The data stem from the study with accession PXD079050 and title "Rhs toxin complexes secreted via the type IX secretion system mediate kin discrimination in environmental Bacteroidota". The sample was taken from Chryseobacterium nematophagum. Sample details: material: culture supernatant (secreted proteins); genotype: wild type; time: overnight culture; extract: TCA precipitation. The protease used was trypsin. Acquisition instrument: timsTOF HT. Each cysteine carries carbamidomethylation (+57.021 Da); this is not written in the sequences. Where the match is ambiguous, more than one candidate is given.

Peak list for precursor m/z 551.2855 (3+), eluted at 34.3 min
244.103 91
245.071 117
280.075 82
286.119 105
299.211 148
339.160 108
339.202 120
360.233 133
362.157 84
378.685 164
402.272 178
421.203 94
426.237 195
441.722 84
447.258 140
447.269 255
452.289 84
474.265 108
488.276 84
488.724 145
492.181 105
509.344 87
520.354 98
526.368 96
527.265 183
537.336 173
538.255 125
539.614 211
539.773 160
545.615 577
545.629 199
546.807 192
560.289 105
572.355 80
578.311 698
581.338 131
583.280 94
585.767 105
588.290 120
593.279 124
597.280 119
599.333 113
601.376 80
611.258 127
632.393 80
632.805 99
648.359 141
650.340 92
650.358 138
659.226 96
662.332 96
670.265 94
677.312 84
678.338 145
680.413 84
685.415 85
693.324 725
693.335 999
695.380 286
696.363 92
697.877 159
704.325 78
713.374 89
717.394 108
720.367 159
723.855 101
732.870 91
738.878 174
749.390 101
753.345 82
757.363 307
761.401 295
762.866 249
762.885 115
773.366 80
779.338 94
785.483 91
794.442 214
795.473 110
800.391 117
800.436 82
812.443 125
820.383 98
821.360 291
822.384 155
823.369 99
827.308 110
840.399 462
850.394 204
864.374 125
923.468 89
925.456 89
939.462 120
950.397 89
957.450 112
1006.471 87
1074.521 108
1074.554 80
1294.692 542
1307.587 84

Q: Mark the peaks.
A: y3 +GKR = 360.233; y4 +S = 447.269; y5 +M = 578.311; y6 +D = 693.335; y7 +F = 840.399; y8 +V = 939.462; y9(2+) +N = 527.265; y11 +KI = 1294.692; b5 = 599.333; b6 +N = 713.374; b7 +V = 812.443; b9 +FD = 1074.554; y5-18 = 560.289; y7-18 = 822.384; y7-17 = 823.369; b5-18 = 581.338; b6-18 = 695.380; b6-17 = 696.363; b7-18 = 794.442; precursor-17(3+) = 545.615

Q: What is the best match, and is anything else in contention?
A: EEVKINVFDMSGKR, confident

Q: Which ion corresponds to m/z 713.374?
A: Peak m/z 713.374 -> b6: the first 6 residues (EEVKIN), charge 1+.

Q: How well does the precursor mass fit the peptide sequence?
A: The m/z should be 551.2873 in theory, so the error is -3.2 ppm.

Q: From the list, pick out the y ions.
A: y3, y4, y5, y6, y7, y8, y9 and y11.